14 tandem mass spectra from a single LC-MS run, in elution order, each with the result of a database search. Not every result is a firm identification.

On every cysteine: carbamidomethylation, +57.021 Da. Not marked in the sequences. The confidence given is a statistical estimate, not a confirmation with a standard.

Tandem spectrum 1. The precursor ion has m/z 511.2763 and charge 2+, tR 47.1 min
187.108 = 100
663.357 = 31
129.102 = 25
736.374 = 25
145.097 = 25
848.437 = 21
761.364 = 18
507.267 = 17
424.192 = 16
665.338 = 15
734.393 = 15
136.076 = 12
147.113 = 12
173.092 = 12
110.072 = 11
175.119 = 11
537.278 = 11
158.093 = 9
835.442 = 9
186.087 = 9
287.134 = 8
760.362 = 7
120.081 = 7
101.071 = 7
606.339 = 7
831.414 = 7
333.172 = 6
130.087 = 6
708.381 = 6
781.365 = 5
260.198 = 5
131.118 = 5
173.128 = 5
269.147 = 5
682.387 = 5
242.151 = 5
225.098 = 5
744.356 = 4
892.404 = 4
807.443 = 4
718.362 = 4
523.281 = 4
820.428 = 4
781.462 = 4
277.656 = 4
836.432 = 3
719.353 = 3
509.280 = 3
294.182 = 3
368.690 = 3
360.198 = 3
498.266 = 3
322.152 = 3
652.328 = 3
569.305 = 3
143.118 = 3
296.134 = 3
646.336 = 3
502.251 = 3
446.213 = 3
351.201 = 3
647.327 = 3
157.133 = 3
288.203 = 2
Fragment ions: nothing assigned
Possible sequences: not identified

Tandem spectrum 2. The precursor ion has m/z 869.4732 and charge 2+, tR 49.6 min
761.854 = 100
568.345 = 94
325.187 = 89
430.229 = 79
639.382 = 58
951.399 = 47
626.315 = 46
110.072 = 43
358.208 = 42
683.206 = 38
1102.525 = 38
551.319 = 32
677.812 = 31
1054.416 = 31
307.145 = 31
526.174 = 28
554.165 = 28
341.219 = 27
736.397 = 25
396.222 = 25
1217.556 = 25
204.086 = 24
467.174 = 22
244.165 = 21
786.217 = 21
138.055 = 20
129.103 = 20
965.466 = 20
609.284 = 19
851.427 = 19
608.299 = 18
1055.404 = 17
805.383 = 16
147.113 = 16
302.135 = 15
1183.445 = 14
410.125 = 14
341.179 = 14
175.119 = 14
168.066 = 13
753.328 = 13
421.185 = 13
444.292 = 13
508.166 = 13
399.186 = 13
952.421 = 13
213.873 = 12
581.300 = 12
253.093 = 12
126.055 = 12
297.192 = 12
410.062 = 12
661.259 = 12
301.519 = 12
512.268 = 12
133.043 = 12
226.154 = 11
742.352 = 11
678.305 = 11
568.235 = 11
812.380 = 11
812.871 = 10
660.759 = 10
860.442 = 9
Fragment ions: nothing assigned
Possible sequences: no reliable match

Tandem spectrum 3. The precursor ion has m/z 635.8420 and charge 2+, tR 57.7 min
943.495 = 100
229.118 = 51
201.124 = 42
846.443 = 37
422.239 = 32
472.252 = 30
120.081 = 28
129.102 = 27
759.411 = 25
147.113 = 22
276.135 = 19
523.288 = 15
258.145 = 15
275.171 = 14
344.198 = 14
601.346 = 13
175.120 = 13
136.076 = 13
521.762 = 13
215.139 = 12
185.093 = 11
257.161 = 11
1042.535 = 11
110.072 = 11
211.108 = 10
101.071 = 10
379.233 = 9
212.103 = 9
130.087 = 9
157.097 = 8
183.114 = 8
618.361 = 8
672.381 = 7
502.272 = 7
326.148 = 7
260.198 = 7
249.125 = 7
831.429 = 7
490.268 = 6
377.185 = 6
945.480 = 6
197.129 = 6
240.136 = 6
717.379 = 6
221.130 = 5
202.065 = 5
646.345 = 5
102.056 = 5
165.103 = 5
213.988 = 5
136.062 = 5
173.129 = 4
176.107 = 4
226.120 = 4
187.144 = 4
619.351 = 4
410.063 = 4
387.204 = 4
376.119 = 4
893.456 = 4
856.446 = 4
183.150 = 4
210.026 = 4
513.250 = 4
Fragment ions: y(1) at 175.120, y(4) at 502.272, y(5) at 601.346, y(6) at 672.381, y(7) at 759.411, y(8) at 846.443, y(9) at 943.495, y(9)^2+ at 472.252, b(2) at 229.118, y(2)-NH3 at 257.161, b(2)-H2O at 211.108, a(1) at 102.056, a(2) at 201.124, internal PS-CO at 157.097, internal PS at 185.093, internal VP at 197.129, internal SAV-H2O at 240.136, internal SAV at 258.145
Possible sequences:
- EVVPSSAVNNVR (very high)
Modified residues: none; Formula: C53H91N17O19; Theoretical neutral mass: 1269.6677 Da; Mass error: +1.4 ppm; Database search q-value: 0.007

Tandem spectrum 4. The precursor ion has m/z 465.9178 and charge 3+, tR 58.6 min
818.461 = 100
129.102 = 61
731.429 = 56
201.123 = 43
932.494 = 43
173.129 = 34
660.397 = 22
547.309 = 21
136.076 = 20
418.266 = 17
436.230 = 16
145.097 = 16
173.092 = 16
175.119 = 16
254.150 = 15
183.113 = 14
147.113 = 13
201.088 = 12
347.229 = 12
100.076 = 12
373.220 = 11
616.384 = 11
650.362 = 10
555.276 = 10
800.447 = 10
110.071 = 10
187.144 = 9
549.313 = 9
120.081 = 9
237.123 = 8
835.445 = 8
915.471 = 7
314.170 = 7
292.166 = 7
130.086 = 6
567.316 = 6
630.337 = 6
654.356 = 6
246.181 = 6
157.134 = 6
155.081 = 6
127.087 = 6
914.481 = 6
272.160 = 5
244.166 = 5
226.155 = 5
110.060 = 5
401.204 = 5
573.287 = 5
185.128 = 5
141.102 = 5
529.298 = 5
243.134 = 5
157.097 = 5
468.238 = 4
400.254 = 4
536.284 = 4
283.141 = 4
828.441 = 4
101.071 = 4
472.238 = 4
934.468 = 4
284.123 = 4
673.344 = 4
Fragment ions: y(1) at 175.119, y(3) at 436.230, y(4) at 549.313, y(5) at 650.362, y(7) at 835.445, y(8) at 932.494, b(2) at 173.092, y(8)-H2O at 914.481, y(8)-NH3 at 915.471, b(2)-H2O at 155.081, a(2) at 145.097, internal PGQ at 283.141, imm. Q at 101.071, imm. F at 120.081, imm. Y at 136.076
Possible sequences:
- ATYKPGQTINFR (very high)
Modified residues: none; Formula: C63H98N18O18; Theoretical neutral mass: 1394.7306 Da; Mass error: +0.7 ppm; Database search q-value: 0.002

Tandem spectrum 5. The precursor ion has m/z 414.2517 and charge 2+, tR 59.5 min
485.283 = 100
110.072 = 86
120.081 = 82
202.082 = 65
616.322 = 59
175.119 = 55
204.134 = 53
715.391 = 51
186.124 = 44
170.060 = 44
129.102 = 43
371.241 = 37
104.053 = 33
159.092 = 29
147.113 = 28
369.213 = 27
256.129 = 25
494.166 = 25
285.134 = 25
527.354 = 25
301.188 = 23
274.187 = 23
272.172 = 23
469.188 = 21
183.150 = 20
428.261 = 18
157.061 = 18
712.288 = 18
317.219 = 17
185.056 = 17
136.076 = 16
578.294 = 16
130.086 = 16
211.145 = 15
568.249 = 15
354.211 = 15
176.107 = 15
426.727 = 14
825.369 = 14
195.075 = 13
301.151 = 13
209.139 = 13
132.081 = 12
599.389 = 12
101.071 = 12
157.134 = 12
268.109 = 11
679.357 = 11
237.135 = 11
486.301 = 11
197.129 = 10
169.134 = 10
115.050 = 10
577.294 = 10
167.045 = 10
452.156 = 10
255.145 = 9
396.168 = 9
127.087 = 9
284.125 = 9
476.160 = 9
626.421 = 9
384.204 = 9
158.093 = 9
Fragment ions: y(1) at 147.113, y(2) at 204.134, y(3) at 317.219, y(5) at 527.354, y(6) at 626.421, b(2) at 202.082, b(3) at 301.151, y(1)-H2O at 129.102, y(1)-NH3 at 130.086, y(2)-H2O at 186.124, b(2)-NH3 at 185.056, b(3)-NH3 at 284.125
Possible sequences:
- SNVIPLGK (moderate)

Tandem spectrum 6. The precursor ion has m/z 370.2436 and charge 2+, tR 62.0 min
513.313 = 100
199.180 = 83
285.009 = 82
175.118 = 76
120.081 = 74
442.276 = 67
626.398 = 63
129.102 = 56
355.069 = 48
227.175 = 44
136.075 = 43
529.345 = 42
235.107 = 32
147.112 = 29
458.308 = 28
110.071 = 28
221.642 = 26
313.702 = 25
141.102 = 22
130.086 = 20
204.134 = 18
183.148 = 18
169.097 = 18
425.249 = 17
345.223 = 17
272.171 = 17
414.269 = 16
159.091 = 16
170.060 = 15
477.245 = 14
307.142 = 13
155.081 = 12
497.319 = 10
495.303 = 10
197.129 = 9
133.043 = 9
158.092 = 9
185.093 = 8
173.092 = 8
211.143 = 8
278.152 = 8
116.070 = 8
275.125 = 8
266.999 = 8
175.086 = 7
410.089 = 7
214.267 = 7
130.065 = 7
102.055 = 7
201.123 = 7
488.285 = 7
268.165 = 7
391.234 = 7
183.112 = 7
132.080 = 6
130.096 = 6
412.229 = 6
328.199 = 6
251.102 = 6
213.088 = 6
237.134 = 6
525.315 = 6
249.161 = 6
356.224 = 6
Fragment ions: nothing assigned
Possible sequences: no reliable match

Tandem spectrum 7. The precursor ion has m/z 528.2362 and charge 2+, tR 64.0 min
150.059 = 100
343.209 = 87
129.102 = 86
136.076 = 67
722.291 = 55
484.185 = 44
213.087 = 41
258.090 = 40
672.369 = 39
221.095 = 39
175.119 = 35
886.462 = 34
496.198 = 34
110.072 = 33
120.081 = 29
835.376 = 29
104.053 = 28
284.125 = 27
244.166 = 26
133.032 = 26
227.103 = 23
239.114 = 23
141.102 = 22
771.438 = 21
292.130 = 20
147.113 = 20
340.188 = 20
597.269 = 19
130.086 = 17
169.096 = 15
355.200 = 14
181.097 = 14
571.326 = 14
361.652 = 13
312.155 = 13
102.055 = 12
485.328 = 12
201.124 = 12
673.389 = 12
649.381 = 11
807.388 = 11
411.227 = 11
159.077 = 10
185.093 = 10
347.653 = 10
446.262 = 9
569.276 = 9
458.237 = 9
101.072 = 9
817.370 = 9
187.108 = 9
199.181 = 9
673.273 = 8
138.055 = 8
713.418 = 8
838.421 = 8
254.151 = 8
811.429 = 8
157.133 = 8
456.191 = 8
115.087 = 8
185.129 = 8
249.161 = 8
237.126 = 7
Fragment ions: nothing assigned
Possible sequences: not identified

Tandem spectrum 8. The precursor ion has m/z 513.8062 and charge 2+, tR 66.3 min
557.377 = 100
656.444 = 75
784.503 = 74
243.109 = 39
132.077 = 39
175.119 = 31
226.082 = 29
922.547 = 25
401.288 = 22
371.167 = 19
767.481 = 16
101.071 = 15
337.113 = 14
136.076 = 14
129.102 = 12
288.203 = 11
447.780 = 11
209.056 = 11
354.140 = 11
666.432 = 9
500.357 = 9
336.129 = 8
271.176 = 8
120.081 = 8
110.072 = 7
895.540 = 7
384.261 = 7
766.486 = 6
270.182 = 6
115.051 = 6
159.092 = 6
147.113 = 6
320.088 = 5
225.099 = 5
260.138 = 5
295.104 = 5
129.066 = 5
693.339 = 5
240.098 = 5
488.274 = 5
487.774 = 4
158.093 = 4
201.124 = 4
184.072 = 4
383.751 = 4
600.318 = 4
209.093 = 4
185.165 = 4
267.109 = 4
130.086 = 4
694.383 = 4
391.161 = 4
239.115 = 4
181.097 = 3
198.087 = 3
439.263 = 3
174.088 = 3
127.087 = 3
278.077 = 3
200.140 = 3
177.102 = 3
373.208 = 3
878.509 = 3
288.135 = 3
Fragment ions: y(1) at 175.119, y(2) at 288.203, y(5) at 557.377, y(7) at 784.503, b(2) at 243.109, y(1)-NH3 at 158.093, y(2)-NH3 at 271.176, y(7)-NH3 at 767.481, y(8)-NH3 at 895.540, b(2)-H2O at 225.099, b(2)-NH3 at 226.082, internal VAV at 270.182, imm. Q at 101.071
Possible sequences:
- NQINVAVLR (moderate)

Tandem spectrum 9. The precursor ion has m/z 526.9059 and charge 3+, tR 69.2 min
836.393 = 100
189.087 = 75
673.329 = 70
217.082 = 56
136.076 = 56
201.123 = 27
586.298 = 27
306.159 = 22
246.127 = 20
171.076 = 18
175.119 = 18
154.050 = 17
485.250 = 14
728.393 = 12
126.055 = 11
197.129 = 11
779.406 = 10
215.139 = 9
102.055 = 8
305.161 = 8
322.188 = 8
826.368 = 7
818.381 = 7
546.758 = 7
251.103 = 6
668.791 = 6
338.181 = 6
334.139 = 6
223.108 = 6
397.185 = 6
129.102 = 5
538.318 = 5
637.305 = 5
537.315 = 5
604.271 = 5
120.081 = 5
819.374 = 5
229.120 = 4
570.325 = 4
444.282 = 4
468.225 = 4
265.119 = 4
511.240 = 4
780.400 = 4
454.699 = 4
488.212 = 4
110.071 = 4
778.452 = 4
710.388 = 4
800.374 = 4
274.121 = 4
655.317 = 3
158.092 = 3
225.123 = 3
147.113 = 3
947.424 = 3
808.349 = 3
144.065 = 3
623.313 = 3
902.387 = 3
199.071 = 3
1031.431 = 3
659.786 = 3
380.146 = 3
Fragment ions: y(1) at 175.119, y(2) at 306.159, y(6)^2+ at 397.185, y(7)^2+ at 454.699, y(8)^2+ at 511.240, y(9)^2+ at 546.758, y(10)^2+ at 604.271, y(11)^2+ at 668.791, y(1)-NH3 at 158.092, y(11)-H2O^2+ at 659.786, b(2)-H2O at 225.123, a(1) at 102.055, a(2) at 215.139
Possible sequences:
- ELEDALDSERDMR (high)
Modified residues: none; Formula: C62H103N19O27S; Theoretical neutral mass: 1577.6992 Da; Mass error: -2.1 ppm; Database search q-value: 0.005

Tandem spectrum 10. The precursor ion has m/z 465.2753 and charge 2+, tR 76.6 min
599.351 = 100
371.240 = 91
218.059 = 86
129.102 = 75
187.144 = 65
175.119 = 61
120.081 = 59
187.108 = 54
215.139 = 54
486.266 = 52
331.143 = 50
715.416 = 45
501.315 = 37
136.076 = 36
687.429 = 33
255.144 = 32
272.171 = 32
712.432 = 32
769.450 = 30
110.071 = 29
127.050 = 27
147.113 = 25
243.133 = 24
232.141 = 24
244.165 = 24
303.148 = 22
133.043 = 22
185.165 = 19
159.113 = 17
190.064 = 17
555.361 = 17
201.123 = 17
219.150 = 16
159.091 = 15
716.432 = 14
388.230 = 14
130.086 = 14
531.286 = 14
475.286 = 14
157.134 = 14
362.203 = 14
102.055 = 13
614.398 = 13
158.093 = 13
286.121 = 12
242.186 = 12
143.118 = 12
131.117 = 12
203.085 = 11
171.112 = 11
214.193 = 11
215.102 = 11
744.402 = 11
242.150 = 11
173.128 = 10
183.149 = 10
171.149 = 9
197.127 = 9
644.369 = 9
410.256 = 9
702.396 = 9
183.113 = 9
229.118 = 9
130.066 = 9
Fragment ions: y(1) at 175.119, y(2) at 232.141, y(5) at 531.286, y(6) at 644.369, y(7) at 715.416, b(2) at 215.139, y(1)-NH3 at 158.093, b(2)-H2O at 197.127, a(2) at 187.144
Possible sequences:
- TLAILADGR (moderate)

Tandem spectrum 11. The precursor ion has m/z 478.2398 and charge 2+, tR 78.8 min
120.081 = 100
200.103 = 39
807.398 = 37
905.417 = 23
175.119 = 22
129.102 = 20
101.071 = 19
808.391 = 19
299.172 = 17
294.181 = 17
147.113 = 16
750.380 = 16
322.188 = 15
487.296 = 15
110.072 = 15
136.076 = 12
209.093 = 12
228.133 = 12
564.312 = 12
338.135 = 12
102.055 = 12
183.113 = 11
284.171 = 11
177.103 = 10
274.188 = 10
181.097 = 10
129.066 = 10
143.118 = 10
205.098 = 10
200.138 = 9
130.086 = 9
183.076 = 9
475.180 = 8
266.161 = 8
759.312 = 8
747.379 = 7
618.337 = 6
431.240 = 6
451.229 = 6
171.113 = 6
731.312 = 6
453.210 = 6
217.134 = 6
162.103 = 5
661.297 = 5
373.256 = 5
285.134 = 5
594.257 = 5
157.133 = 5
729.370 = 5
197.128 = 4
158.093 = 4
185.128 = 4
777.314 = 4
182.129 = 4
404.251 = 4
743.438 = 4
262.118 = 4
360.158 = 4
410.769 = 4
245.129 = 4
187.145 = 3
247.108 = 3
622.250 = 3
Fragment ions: y(1) at 175.119, y(2) at 274.188, y(3) at 373.256, y(4) at 487.296, y(5) at 618.337, y(6) at 747.379, b(2) at 209.093, b(3) at 338.135, y(1)-NH3 at 158.093, y(6)-H2O at 729.370, a(2) at 181.097, imm. Q at 101.071, imm. E at 102.055
Possible sequences:
- [Gln->pyro-Glu]-QPEMNVVR (high)
Modified residues: cyclisation to pyroglutamate on the N-terminus; Formula: C40H66N12O13S; Theoretical neutral mass: 954.4593 Da; Mass error: +6.0 ppm; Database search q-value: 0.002
Likely interfering peptide: GAVAQVPFDDFHK/3 at m/z 477.57, with b(2) at 129.066, y(1) at 147.113, b(3) at 228.133, y(2) at 284.171, b(4) at 299.172, y(3) at 431.240, y(5) at 661.297, y(7) at 905.417

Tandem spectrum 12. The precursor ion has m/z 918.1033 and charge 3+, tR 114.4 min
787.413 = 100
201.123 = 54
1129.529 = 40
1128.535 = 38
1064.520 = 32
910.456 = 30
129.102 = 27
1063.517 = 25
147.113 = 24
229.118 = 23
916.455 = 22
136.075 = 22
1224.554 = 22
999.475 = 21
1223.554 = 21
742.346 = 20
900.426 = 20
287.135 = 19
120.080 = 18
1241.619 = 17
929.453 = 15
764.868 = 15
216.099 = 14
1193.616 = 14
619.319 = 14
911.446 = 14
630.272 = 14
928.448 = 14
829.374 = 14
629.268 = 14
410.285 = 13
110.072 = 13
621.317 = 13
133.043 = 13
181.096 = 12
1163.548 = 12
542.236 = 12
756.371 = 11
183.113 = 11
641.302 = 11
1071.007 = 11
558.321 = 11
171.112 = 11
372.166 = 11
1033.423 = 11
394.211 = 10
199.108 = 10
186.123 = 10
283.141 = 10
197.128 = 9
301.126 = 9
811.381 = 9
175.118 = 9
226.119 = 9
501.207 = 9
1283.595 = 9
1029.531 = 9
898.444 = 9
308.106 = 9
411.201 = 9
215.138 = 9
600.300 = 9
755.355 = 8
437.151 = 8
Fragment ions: nothing assigned
Possible sequences: no confident match
Seems to contain ions of: AYHEQLSVAEITNACFEPANQMVK/3 at m/z 917.44, with y(1) at 147.113, b(3) at 372.166, b(4) at 501.207, y(5) at 619.319, b(5) at 629.268, y(7) at 787.413, y(8) at 916.455, b(8) at 928.448, y(9) at 1063.517, b(10) at 1128.535, y(10) at 1223.554, b(11) at 1241.619

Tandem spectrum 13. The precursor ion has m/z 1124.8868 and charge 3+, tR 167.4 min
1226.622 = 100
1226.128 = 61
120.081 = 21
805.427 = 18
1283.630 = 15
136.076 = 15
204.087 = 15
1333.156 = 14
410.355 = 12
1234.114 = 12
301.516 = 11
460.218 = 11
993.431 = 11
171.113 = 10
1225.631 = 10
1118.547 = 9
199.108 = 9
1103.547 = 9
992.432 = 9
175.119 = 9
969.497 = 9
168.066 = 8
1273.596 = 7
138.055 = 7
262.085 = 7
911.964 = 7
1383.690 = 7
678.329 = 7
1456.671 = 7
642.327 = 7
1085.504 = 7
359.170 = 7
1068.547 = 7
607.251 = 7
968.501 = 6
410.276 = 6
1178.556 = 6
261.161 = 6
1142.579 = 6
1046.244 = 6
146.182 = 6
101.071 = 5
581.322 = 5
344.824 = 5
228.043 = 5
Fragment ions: nothing assigned
Possible sequences: no confident match

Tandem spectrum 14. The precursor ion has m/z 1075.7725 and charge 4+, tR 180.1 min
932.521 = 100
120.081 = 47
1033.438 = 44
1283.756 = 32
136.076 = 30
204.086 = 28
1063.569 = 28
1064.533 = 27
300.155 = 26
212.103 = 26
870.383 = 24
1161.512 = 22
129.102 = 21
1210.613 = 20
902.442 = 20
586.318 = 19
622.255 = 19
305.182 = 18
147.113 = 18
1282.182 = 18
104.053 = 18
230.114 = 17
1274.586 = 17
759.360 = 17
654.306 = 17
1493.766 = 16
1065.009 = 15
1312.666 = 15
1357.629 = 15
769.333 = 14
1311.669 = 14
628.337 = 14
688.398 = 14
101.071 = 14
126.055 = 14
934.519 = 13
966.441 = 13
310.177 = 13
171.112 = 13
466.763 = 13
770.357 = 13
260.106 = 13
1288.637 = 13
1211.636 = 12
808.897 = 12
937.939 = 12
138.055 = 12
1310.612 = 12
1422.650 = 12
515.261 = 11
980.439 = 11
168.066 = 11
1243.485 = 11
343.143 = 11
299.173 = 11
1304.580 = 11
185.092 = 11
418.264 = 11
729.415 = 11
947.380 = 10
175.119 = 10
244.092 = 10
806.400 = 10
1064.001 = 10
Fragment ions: y(1) at 147.113, y(3) at 305.182, y(4) at 418.264, y(7) at 688.398, y(9) at 932.521, y(9)^2+ at 466.763, y(10) at 1063.569, y(11) at 1210.613, y(12) at 1311.669, y(19)^2+ at 1065.009, y(36)^3+ at 1357.629, b(2) at 230.114, y(1)-H2O at 129.102, b(2)-H2O at 212.103, b(10)-NH3 at 980.439, b(14)-H2O^2+ at 770.357, b(25)-NH3^2+ at 1422.650, a(1) at 101.071, internal ANL at 299.173, internal PFGNV at 515.261, imm. M at 104.053, imm. F at 120.081, imm. Y at 136.076, y(12) iso1 at 1312.666
Possible sequences:
- QTEGPEGANLFIYHLPQEFSDQDLMQTFMPFGNVISAK (high)
Modified residues: none; Formula: C194H287N47O60S2; Theoretical neutral mass: 4299.0293 Da; Mass error: +7.3 ppm; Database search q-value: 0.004

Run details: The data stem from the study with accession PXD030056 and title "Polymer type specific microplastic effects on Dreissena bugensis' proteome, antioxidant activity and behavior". The sample is from Dreissena rostriformis bugensis. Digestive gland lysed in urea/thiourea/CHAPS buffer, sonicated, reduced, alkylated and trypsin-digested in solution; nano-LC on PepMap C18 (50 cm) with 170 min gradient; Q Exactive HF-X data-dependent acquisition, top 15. Protease: trypsin. Recorded on Q Exactive HF-X.